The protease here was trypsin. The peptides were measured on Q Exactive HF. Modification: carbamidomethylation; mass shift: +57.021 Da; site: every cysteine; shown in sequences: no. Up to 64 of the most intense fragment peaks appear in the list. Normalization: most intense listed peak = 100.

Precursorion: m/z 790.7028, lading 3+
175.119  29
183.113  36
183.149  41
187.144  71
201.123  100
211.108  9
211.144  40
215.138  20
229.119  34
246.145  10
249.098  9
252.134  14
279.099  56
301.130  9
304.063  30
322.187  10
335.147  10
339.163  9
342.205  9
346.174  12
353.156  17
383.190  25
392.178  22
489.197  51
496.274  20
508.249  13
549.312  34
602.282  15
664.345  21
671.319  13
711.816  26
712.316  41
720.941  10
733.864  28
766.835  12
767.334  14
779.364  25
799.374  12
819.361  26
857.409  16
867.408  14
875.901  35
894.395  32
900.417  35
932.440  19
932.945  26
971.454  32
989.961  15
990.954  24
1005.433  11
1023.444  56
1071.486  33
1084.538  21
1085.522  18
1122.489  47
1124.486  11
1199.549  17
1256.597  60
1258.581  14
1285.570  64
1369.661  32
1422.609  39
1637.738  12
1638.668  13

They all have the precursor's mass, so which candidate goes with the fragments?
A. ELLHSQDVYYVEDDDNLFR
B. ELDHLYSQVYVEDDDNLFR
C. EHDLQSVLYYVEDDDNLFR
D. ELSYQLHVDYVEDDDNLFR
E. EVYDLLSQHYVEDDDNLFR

Final answer: E, EVYDLLSQHYVEDDDNLFR. b and y ions matched in the spectrum: 10 for A, 10 for B, 10 for C, 10 for D and 20 for E.

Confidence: confident, 99%
Annotation: y1 at 175.119, y2 at 322.187, y4 at 549.312, y5 at 664.345, y6 at 779.364, y7 at 894.395, y8 at 1023.444, y9 at 1122.489, y10 at 1285.570, y11 at 1422.609, y11++ at 711.816, y13 at 1637.738, y13++ at 819.361, y14++ at 875.901, y15++ at 932.440, y16++ at 989.961, y17++ at 1071.486, b2 at 229.119, b3 at 392.178, b9 at 1085.522, y8-H2O at 1005.433, y12-H2O++ at 766.835, y12-NH3++ at 767.334, b2-H2O at 211.108, b4-H2O at 489.197, b5-H2O at 602.282, a2 at 201.123, internal YD at 279.099, internal HY at 301.130, internal SQH-H2O at 335.147, internal SQH at 353.156, y11++ isotope at 712.316, y15++ isotope at 932.945
Probably mixed in: LPIGDLATQYFADR, 2+, precursor 790.41. Ions: b2 at 211.144, b5 at 496.274, y4 at 508.249, y6 at 799.374, y7 at 900.417, y8 at 971.454, y9 at 1084.538